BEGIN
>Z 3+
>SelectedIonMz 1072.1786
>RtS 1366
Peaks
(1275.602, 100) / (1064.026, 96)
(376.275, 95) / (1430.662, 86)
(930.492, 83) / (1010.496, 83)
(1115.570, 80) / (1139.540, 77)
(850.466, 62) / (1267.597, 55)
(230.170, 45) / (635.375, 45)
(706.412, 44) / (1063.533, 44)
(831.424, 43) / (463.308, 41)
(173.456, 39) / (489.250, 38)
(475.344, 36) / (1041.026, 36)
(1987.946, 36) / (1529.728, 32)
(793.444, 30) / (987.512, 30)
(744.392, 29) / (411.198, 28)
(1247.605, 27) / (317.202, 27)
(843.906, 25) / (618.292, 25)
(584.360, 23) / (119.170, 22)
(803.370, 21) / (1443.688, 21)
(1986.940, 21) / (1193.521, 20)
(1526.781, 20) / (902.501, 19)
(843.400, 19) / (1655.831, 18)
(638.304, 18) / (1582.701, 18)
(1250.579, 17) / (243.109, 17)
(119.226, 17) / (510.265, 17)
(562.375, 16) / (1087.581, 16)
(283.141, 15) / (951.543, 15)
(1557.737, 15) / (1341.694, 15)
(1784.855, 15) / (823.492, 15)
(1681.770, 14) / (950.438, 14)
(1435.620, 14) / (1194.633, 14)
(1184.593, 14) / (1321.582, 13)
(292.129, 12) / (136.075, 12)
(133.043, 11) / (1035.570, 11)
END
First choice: (tmt)-SPGLC(cam)SVGQC(cam)PANQVYQEC(cam)GSAC(cam)VK(tmt)
Assignment confidence: very high, 99%
Alternatives: none in contention
Mods: a TMT 6/10/11-plex tag on the N-terminus, carbamidomethylation on C5, carbamidomethylation on C10, carbamidomethylation on C19, carbamidomethylation on C23 and a TMT 6/10/11-plex tag on K25
Precursor error: +1.8 ppm
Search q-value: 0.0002
Protein: Mucin-6 (MUC6, Q6W4X9)
Protein's organism: Homo sapiens
Neutral mass: 3213.514 Da
Order not fixed by the main ion series: P2-L4, P11-A12
Ion assignments:
| m/z | ion |
|---|---|
| 376.275 | y1 |
| 475.344 | y2 |
| 635.375 | y3 |
| 706.412 | y4 |
| 793.444 | y5 |
| 850.466 | y6 |
| 1010.496 | y7 |
| 1139.540 | y8 |
| 1267.597 | y9 |
| 1430.662 | y10 |
| 1529.728 | y11 |
| 317.202 | b1 |
| 584.360 | b4 |
| 744.392 | b5 |
| 831.424 | b6 |
| 930.492 | b7 |
| 987.512 | b8 |
| 1115.570 | b9 |
| 1275.602 | b10 |
| 1443.688 | b12 |
| 1557.737 | b13 |
| 1784.855 | b15 |
| 1250.579 | y9-NH3 |
| 902.501 | a7 |
| 1087.581 | a9 |
| 1247.605 | a10 |
| 243.109 | NQ internal |
| 283.141 | PAN internal |
| 292.129 | YQ internal |
| 411.198 | PANQ internal |
| 510.265 | PANQV internal |
| 133.043 | imm. C(cam) |
| 136.075 | imm. Y |
| 230.170 | tag ion |

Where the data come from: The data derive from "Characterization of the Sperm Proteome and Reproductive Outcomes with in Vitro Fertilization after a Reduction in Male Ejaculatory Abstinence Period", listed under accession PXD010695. The sample material stems from Homo sapiens. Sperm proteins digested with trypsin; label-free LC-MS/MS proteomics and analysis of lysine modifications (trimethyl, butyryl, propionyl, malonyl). Sample conditions: material: sperm from semen; clinical group: normal. Proteins were cut into peptides with trypsin. Instrument: Orbitrap Fusion, HCD.